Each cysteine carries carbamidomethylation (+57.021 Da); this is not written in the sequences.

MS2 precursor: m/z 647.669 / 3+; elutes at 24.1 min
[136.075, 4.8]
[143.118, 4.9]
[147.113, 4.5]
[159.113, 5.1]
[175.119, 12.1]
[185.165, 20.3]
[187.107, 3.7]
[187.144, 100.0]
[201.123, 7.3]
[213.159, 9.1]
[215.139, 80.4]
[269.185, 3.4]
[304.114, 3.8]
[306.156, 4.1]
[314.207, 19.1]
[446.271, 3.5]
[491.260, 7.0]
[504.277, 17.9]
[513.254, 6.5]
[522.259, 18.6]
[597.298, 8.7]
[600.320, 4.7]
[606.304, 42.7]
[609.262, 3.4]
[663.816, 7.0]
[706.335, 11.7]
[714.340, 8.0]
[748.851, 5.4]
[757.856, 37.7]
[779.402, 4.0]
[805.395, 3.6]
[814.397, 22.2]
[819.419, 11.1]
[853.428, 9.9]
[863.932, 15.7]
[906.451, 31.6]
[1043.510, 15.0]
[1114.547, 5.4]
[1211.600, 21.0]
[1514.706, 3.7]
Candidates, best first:
- TLVISTDPAHSLSDSLER 99%
Bond coverage: 13 of 17
Protein: Putative arsenical pump-driving ATPase (MTH_1511, O27555)
Organism: Methanothermobacter thermautotrophicus
Observed mass: 1939.985 Da
Order taken from the database: T1-L2, S13-D14, S15-E17
Fragment ions: 175.119 y1 | 185.165 LV-CO internal | 187.144 a2 | 201.123 IS internal | 213.159 LV internal | 215.139 b2 | 304.114 STD internal | 306.156 PAH internal | 314.207 b3 | 504.277 y4 | 513.254 y9-H2O++ | 522.259 y9++ | 597.298 y11-H2O++ | 606.304 y11++ | 663.816 y12++ | 706.335 y6 | 714.340 y13++ | 748.851 y14-H2O++ | 757.856 y14++ | 805.395 y15-H2O++ | 814.397 y15++ | 819.419 y7 | 863.932 y16++ | 906.451 y8 | 1043.510 y9 | 1114.547 y10 | 1211.600 y11 | 1514.706 y14

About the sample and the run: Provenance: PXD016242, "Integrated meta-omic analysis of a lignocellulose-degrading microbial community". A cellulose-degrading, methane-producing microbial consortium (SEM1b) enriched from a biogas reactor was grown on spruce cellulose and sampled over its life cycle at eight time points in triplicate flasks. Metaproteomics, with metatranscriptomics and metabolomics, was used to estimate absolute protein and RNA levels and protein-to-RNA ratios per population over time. Sample details: organism: SEM1b microbial consortium (Ruminiclostridium thermocellum, Coprothermobacter proteolyticus, Methanothermobacter thermautotrophicus and others); material: cells from culture; medium: spruce cellulose medium; time: 18 h. Digest: trypsin. For these measurements the instrument was Q Exactive and fragmentation was done by HCD.